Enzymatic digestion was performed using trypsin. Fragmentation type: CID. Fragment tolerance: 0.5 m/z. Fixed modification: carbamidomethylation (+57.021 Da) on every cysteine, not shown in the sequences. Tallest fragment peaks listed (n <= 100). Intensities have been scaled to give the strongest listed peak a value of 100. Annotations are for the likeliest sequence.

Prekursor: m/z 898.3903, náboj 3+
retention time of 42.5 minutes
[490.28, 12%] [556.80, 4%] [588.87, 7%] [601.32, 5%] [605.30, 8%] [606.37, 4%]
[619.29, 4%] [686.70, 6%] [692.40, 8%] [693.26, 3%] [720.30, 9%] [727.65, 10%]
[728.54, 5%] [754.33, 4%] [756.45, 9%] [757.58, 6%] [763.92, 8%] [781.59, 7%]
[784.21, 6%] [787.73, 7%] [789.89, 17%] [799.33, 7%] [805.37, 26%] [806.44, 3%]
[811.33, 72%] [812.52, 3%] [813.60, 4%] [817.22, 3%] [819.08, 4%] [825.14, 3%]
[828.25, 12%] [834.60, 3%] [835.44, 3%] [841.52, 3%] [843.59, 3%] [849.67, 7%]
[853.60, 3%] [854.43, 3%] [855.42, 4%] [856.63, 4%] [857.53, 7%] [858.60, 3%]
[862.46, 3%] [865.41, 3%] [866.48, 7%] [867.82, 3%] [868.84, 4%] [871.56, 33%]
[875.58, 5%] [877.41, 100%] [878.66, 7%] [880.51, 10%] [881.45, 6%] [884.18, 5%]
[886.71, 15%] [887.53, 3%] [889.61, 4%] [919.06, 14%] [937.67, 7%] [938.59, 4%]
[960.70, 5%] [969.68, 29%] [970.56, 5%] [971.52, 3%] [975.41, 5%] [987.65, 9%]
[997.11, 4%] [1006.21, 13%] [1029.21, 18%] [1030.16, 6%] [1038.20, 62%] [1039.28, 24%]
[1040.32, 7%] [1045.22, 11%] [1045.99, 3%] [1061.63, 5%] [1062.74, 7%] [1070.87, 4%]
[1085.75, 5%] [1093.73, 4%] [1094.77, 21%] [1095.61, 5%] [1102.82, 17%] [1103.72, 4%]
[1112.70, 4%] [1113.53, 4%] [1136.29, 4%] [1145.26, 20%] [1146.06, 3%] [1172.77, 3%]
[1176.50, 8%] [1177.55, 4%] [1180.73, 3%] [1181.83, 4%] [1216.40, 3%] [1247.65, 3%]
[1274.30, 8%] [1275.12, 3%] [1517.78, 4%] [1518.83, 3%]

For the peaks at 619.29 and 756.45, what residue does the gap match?
Delta = 137.16; match: histidine (H) (residue mass 137.06).

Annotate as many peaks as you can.
* 490.28 = y5
* 605.30 = y6
* 720.30 = y7
* 1176.50 = y11
* 919.06 = y18 2+
* 969.68 = y19 2+
* 1038.20 = y20 2+
* 1094.77 = y21 2+
* 1145.26 = y22 2+
* 811.33 = y24 3+
* 619.29 = b6
* 756.45 = b7
* 1247.65 = b12
* 1517.78 = b15
* 828.25 = b16 2+
* 987.65 = b19 2+
* 1045.22 = b20 2+
* 1102.82 = b21 2+
* 601.32 = b6-H2O
* 805.37 = y24-H2O 3+ or y24-NH3 3+
* 606.37 = y6 isotope
* 1177.55 = y11 isotope
* 1518.83 = b15 isotope

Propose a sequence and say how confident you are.
FDAATLHTSTAMAAQHGM[+15.9949]DDDGTGQK
Probability: 99%

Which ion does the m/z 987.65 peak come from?
At m/z 987.65 the ion is b19 2+, which denotes the first 19 residues (FDAATLHTSTAMAAQHGMD), charge 2+.

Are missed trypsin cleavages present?
No, none.

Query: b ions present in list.
b6, b7, b12, b15, b16, b19, b20 and b21.

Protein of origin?
Gelsolin (GSN, P06396), residues 422 to 447.